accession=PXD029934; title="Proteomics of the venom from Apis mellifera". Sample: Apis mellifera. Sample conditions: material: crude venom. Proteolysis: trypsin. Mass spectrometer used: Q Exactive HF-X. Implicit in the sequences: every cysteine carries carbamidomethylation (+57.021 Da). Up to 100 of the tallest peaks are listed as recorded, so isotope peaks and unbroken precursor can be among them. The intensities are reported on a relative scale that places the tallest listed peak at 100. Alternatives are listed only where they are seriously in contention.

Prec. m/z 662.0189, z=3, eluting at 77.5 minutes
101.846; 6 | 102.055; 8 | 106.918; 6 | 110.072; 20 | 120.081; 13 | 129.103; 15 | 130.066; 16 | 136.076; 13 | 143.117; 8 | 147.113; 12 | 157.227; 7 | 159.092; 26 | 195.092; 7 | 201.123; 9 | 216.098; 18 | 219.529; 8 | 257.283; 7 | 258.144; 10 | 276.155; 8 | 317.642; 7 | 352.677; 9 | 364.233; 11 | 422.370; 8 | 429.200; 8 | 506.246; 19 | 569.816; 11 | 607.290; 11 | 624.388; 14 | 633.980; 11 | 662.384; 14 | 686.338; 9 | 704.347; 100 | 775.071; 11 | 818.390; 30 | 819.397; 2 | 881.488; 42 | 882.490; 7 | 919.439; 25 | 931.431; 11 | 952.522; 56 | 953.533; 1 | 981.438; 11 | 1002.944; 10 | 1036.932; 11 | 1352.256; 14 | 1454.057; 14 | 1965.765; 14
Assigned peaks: 102.055 (imm. E), 110.072 (imm. H), 120.081 (imm. F), 129.103 (y1-18), 147.113 (y1), 216.098 (internal TN), 258.144 (y2-18), 276.155 (y2), 352.677 (y6(2+)), 364.233 (b3), 429.200 (internal PTTE), 506.246 (y4), 607.290 (y5), 624.388 (b5), 686.338 (y6-18), 704.347 (y6), 818.390 (y7), 819.397 (y7 13C), 881.488 (b7), 882.490 (b7 13C), 919.439 (y8), 952.522 (b8), 953.533 (b8 13C)
Rank 1: ILHFIQEAITNPTTEEK
Match confidence: high
Other possibilities: none close
Formula: C89H142N22O29 | Calculated mass: 1983.0313 Da | Matched intensity: 63% | Backbone bonds with an ion: 11 of 16 | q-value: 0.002 | Protein's organism: Apis mellifera | Termini: one end was not made by the enzyme | Order not shown by the fragments: I1-H3, F4-I5, Q6-E7, T14-E15